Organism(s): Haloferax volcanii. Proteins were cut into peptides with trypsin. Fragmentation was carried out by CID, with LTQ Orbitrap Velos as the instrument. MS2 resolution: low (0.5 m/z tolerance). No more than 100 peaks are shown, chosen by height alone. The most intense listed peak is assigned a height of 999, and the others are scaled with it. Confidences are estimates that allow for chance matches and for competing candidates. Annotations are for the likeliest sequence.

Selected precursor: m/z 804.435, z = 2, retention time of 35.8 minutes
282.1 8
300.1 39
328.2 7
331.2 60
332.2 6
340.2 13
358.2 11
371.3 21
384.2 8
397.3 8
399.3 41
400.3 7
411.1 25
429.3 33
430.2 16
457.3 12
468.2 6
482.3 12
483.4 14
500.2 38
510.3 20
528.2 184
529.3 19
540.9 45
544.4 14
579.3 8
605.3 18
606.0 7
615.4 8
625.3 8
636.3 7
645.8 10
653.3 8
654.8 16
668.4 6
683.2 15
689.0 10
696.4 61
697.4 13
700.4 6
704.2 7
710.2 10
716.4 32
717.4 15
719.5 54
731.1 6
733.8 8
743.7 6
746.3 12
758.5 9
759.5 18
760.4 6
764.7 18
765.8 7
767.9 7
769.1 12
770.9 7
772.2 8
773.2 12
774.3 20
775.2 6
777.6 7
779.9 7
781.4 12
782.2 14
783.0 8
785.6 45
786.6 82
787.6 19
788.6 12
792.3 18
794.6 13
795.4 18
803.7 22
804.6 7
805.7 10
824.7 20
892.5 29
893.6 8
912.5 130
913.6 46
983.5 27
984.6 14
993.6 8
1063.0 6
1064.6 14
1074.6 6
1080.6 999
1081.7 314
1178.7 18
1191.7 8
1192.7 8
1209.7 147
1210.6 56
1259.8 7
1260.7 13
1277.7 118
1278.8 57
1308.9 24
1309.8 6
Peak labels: 331.2 -> y3, 716.4 -> y7, 912.5 -> y9, 983.5 -> y10, 1080.6 -> y11, 540.9 -> y11^2, 1209.7 -> y12, 1308.9 -> y13, 719.5 -> y14^2, 300.1 -> b3, 399.3 -> b4, 528.2 -> b5, 696.4 -> b7, 892.5 -> b9, 1277.7 -> b13, 371.3 -> a4, 500.2 -> a5, 400.3 -> b4 iso1, 529.3 -> b5 iso1, 697.4 -> b7 iso1, 717.4 -> y7 iso1, 893.6 -> b9 iso1, 913.6 -> y9 iso1, 984.6 -> y10 iso1, 1081.7 -> y11 iso1, 1210.6 -> y12 iso1, 1278.8 -> b13 iso1, 1309.8 -> y13 iso1
Assignment: AVEVEPAPVTANVPSK
Match confidence: almost certain
Modified residues: none
Calculated monoisotopic mass: 1606.8566 Da
Explained intensity: 74%